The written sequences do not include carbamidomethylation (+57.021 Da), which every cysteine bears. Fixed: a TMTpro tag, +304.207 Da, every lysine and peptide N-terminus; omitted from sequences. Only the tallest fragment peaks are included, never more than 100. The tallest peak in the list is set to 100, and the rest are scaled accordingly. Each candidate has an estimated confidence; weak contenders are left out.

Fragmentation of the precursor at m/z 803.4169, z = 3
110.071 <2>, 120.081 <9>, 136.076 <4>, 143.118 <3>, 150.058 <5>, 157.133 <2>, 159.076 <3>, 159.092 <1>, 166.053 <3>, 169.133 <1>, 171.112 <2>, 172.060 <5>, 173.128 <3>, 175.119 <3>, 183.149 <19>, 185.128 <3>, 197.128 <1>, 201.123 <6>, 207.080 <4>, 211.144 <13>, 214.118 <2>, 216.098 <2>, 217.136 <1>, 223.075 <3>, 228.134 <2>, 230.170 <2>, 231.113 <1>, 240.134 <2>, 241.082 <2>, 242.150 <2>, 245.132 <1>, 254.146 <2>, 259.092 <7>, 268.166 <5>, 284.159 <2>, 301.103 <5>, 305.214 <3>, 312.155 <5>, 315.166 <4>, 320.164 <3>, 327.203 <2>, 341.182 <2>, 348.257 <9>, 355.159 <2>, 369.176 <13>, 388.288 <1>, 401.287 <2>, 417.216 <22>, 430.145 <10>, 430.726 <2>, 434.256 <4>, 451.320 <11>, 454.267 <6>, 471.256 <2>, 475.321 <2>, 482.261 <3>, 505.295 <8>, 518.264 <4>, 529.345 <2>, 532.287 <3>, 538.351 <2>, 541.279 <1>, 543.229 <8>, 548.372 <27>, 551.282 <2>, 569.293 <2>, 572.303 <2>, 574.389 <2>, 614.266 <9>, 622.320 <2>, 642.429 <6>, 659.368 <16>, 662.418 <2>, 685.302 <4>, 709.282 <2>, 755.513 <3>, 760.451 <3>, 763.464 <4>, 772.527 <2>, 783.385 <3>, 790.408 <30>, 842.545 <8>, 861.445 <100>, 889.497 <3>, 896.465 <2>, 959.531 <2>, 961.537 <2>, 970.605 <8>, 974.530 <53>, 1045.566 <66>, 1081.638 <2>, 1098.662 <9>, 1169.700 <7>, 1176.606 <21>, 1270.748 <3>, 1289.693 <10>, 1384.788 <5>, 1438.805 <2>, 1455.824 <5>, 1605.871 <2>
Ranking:
1. EAPGMALAMLMGSLNVTPLGM: 99%
Formula: C98[13C]7H179N23[15N]2O30S4; Precursor error: -0.8 ppm; Intensity explained: 60%; Bonds covered: 14 of 20; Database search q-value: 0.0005; Protein match: Gephyrin (Gphn, Q03555); Measured neutral mass: 2407.229 Da; Cleavage: one end was not made by the enzyme
Peaks accounted for: 150.058 is y1, 207.080 is y2, 320.164 is y3, 417.216 is y4, 518.264 is y5, 434.256 is b1, 505.295 is b2, 659.368 is b4, 790.408 is b5, 861.445 is b6, 974.530 is b7, 1045.566 is b8, 1176.606 is b9, 1289.693 is b10, 143.118 is internal-LG-CO, 157.133 is internal-AL-CO, 171.112 is internal-LG, 173.128 is internal-SL-CO, 183.149 is internal-PL-CO, 185.128 is internal-AL, 201.123 is internal-SL, 211.144 is internal-PL, 214.118 is internal-NV, 217.136 is internal-ML-CO, 228.134 is internal-LN, 245.132 is internal-ML, 268.166 is internal-PLG, 315.166 is internal-SLN, 327.203 is internal-LNV, 541.279 is internal-PGMALA, 305.214 is tag ion

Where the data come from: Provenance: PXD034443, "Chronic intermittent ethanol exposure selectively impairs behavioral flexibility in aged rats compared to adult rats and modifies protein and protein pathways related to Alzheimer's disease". Biological source: Rattus norvegicus. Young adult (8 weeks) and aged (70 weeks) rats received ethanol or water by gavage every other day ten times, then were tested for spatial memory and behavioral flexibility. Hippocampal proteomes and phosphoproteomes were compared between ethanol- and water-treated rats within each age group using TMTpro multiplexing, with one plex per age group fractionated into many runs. Sample details: material: hippocampus; time: young adult (8 weeks old at start); tmt mix: ethanol gavage and water gavage rats; fraction: 24. The digestion used trypsin. Spectra were acquired on Q Exactive HF.